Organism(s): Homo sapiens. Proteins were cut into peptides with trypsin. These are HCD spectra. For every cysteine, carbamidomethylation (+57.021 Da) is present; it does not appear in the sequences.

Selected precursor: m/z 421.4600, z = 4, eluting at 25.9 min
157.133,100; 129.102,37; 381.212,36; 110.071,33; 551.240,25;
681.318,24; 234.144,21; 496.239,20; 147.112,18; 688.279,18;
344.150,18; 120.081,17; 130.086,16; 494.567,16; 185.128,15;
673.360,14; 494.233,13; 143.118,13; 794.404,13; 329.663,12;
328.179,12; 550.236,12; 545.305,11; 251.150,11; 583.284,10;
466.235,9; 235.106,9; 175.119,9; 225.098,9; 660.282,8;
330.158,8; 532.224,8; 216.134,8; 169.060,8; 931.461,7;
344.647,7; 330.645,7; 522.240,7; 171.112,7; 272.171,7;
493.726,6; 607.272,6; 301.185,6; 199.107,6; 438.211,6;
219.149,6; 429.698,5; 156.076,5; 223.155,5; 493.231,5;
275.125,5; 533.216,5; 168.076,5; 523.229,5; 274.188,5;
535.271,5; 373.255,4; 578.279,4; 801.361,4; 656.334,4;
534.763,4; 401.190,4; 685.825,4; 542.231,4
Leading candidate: AIQGGTSHHLGQN[Deamidated]FSK [98%]
Theoretical neutral mass: 1681.8172 Da; Error: -3.8 ppm; Explained intensity: 58%; Bond coverage: 11 of 15; From protein: Bifunctional glutamate/proline--tRNA ligase (EPRS1, P07814); Location: 1235-1250; Protein's organism: Homo sapiens; Precursor neutral mass: 1681.811 Da; Order not shown by the fragments: A1-I2, G4-T6, G11-Q12
Marked peaks:
imm H 110.07
imm F 120.08
y1-18 129.10
y1-17 130.09
int LG-28 143.12
y1 147.11
a2 157.13
int LG 171.11
b2 185.13
y2-18 216.13
int HL-28 223.16
int SH 225.10
y2 234.14
int FS 235.11
int HL 251.15
int HH 275.13
y3 381.21
y8^2 466.24
y4 496.24
y9^2 534.76
y10^2 578.28
y5-17 607.27
y6 681.32
y13^2 685.83
y7 794.40
y8 931.46